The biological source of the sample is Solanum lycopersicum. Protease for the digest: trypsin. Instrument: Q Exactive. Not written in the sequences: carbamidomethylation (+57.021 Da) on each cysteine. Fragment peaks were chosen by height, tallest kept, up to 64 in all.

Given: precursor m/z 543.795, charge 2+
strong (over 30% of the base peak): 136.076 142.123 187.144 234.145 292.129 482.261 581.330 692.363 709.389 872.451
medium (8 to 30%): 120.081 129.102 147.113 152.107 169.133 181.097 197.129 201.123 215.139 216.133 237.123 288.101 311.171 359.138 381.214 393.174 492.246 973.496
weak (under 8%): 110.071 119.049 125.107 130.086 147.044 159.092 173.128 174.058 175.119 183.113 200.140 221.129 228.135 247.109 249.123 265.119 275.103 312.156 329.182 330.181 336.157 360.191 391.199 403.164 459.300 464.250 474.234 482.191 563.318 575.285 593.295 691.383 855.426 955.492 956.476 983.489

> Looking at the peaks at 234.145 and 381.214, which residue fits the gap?
The gap equals 147.069 and corresponds to phenylalanine (F), which has a residue mass of 147.068.

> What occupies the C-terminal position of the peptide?
It is lysine (K).

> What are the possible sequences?
1. LTYQVTFSK	0.99

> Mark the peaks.
147.113: y1
234.145: y2
381.214: y3
482.261: y4
581.330: y5
709.389: y6
872.451: y7
973.496: y8
215.139: b2
129.102: y1-H2O
130.086: y1-NH3
216.133: y2-H2O
464.250: y4-H2O
563.318: y5-H2O
691.383: y6-H2O
692.363: y6-NH3
855.426: y7-NH3
955.492: y8-H2O
956.476: y8-NH3
197.129: b2-H2O
360.191: b3-H2O
187.144: a2
173.128: int(VT-CO)
183.113: int(VT-H2O)
200.140: int(QV-CO)
201.123: int(VT)
221.129: int(TF-CO)
228.135: int(QV)
237.123: int(TY-CO)
247.109: int(TY-H2O)
249.123: int(TF)
265.119: int(TY)
292.129: int(YQ)
311.171: int(QVT-H2O)
329.182: int(QVT)
336.157: int(TFS)
391.199: int(YQV)
393.174: int(TYQ)
492.246: int(TYQV)
120.081: immonium F
136.076: immonium Y